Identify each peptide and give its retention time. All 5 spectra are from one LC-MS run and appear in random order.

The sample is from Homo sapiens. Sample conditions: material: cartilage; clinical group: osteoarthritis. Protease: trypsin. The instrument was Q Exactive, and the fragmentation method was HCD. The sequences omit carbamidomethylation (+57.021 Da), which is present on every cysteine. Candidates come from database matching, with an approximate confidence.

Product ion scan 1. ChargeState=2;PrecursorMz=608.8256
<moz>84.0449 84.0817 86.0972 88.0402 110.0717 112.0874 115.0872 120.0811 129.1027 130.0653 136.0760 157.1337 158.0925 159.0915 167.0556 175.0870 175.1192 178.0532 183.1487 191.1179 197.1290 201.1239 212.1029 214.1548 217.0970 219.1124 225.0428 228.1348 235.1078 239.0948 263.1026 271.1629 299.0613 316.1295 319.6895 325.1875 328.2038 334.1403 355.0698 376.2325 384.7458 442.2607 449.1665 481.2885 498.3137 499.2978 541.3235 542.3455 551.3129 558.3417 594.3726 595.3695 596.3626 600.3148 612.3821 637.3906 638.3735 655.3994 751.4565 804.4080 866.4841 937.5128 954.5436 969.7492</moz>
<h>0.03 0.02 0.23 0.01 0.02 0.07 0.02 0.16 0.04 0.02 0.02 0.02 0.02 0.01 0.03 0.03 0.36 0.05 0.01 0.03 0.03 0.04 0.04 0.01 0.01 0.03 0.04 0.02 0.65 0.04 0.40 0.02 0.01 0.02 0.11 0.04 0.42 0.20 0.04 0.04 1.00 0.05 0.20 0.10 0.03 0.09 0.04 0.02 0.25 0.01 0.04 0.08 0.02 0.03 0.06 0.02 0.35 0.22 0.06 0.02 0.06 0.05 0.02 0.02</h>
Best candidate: DFADIPNLRR, secure, 99%
Ions assigned: 86.0972 = imm L/I, 88.0402 = a1, 112.0874 = imm R-NH3, 120.0811 = imm F, 158.0925 = y1-NH3, 175.1192 = y1, 191.1179 = int FA-CO, 212.1029 = int PN, 219.1124 = int FA, 228.1348 = int NL, 235.1078 = a2, 263.1026 = b2, 316.1295 = b3-H2O, 319.6895 = y5-NH3²⁺, 325.1875 = int IPN, 328.2038 = y5²⁺, 334.1403 = b3, 376.2325 = y6-NH3²⁺, 384.7458 = y6²⁺, 442.2607 = y7²⁺, 449.1665 = b4, 481.2885 = int PNLR, 541.3235 = y4-NH3, 551.3129 = y9²⁺, 558.3417 = y4, 600.3148 = precursor-NH3²⁺, 638.3735 = y5-NH3, 655.3994 = y5, 751.4565 = y6-NH3, 866.4841 = y7-NH3, 954.5436 = y8
Elution time: 84.6 minutes

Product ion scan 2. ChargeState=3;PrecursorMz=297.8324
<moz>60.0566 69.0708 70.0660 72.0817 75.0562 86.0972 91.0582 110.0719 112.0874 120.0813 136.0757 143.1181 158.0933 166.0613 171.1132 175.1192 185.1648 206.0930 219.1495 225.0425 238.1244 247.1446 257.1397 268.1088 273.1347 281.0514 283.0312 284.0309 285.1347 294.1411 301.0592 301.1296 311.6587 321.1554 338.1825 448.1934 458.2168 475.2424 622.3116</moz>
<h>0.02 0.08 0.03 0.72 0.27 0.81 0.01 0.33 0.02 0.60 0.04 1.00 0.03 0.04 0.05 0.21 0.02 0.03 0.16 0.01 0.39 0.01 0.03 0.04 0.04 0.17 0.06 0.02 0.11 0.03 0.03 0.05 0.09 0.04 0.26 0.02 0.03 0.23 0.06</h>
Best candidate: GIVFHYR, secure, 99%
Ions assigned: 72.0817 = imm V, 86.0972 = imm L/I, 110.0719 = imm H, 112.0874 = imm R-NH3, 120.0813 = imm F, 136.0757 = imm Y, 143.1181 = a2, 158.0933 = y1-NH3, 171.1132 = b2, 175.1192 = y1, 219.1495 = int VF-CO, 238.1244 = y3²⁺, 247.1446 = int VF, 257.1397 = int FH-CO, 273.1347 = int HY-CO, 285.1347 = int FH, 301.1296 = int HY, 311.6587 = y4²⁺, 321.1554 = y2-NH3, 338.1825 = y2, 458.2168 = y3-NH3, 475.2424 = y3, 622.3116 = y4
Elution time: 54.0 minutes

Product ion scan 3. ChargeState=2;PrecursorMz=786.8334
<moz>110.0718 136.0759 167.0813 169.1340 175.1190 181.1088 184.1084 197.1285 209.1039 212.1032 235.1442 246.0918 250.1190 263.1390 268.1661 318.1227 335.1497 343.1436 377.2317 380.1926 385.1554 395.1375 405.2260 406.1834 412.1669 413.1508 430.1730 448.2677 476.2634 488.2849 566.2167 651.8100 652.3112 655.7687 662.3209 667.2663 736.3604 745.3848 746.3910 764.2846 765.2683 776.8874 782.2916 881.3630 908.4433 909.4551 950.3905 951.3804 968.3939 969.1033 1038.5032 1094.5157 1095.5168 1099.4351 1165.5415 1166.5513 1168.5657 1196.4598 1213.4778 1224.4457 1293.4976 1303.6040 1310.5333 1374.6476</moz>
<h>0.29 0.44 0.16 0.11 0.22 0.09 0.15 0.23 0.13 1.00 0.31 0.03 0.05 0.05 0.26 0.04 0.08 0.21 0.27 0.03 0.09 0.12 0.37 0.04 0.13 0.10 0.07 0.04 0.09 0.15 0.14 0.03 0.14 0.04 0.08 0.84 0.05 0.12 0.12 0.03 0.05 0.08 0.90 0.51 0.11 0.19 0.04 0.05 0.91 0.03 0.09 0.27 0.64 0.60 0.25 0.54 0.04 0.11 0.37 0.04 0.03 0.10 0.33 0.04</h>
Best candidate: VYPNMSVDTCACR, secure, 99%
Ions assigned: 136.0759 = imm Y, 175.1190 = y1, 184.1084 = int PN-CO, 212.1032 = int PN, 235.1442 = a2, 246.0918 = int NM, 263.1390 = b2, 318.1227 = y2-NH3, 335.1497 = y2, 343.1436 = int PNM, 406.1834 = y3, 430.1730 = int PNMS, 566.2167 = y4, 655.7687 = y11²⁺, 667.2663 = y5, 764.2846 = y6-H2O, 765.2683 = y6-NH3, 782.2916 = y6, 881.3630 = y7, 950.3905 = y8-H2O, 968.3939 = y8, 1099.4351 = y9, 1196.4598 = y10-NH3, 1213.4778 = y10, 1293.4976 = y11-NH3, 1310.5333 = y11
Elution time: 71.3 minutes

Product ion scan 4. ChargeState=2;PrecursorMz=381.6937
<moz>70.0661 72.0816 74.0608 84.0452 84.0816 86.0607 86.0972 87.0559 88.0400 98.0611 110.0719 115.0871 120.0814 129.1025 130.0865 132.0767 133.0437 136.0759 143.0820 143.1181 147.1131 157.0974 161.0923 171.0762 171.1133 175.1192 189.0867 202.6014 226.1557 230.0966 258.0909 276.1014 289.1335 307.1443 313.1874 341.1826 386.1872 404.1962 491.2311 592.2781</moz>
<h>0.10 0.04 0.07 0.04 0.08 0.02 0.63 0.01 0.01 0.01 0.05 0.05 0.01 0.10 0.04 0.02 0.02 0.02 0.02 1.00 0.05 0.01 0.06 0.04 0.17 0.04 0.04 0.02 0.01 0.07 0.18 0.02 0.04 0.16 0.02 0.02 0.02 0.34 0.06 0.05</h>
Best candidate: GLTSPCK, secure, 99%
Ions assigned: 70.0661 = imm P, 74.0608 = imm T, 84.0816 = imm K-NH3, 86.0972 = imm L/I, 129.1025 = y1-H2O, 130.0865 = y1-NH3, 133.0437 = imm C(cam), 143.1181 = a2, 147.1131 = y1, 161.0923 = int TS-CO, 171.0762 = int TS-H2O, 171.1133 = b2, 189.0867 = int TS, 230.0966 = int PC-CO, 258.0909 = int PC, 289.1335 = y2-H2O, 307.1443 = y2, 341.1826 = b4-H2O, 386.1872 = y3-H2O, 404.1962 = y3, 491.2311 = y4, 592.2781 = y5
Elution time: 31.7 minutes

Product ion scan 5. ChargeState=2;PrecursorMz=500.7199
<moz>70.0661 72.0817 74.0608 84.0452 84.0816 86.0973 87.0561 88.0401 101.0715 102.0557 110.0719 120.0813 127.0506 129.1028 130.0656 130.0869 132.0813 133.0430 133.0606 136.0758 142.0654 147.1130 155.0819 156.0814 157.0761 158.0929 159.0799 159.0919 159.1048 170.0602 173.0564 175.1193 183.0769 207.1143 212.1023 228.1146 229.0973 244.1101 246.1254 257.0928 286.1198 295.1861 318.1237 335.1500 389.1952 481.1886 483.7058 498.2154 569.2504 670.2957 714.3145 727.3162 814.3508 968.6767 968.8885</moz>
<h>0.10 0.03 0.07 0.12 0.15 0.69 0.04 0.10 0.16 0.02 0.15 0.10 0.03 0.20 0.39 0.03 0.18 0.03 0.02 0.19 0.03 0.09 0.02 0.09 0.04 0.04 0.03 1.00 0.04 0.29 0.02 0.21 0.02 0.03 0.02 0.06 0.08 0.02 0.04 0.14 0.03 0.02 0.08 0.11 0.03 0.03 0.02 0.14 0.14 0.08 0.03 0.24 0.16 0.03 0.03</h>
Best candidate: WSGTAYCR, secure, 99%
Ions assigned: 74.0608 = imm T, 133.0430 = imm C(cam), 136.0758 = imm Y, 158.0929 = y1-NH3, 159.0919 = imm W, 175.1193 = y1, 246.1254 = a2, 318.1237 = y2-NH3, 335.1500 = y2, 481.1886 = y3-NH3, 498.2154 = y3, 569.2504 = y4, 670.2957 = y5, 727.3162 = y6, 814.3508 = y7
Elution time: 48.4 minutes